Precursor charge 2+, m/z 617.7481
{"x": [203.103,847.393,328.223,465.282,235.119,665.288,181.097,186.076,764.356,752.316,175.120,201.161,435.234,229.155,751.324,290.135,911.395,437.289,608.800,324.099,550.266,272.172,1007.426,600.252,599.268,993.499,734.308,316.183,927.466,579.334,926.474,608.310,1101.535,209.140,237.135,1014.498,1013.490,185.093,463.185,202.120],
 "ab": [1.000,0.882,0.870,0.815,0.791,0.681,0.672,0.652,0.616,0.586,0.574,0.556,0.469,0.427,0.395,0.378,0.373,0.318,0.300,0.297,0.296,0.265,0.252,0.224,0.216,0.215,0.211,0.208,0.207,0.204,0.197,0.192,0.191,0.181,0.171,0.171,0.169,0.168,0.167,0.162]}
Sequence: YC(+57.02)M(+15.99)VDDYPR
Match probability: 0.99
Alternatives: none close
Mods: carbamidomethylation on C2 and oxidation on M3; Theoretical neutral mass: 1233.4794 Da; Intensity explained: 30%; Backbone bonds with an ion: 7 of 8; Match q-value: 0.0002; From protein: Epididymal sperm-binding protein 1 (ELSPBP1, M3XZ35); Residues: 90-98; Measured neutral mass: 1233.482 Da; Order taken from the database: Y1-C2
Peak annotations:
y(1)+	175.120
y(2)+	272.172
b(2)+	324.099
y(3)+	435.234
y(4)+	550.266
y(5)+	665.288
y(6)+	764.356
y(7)-CH4SO+	847.393
y(7)+	911.395
y(8)-CH4SO+	1007.426

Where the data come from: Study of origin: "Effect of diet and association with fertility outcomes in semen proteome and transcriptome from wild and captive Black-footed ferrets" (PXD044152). Biological source: Mustela nigripes. The sample: material: semen (pooled by diet group); method: C18 nanoLC 60 min, Orbitrap Exploris 480, data-dependent acquisition. enzyme=trypsin.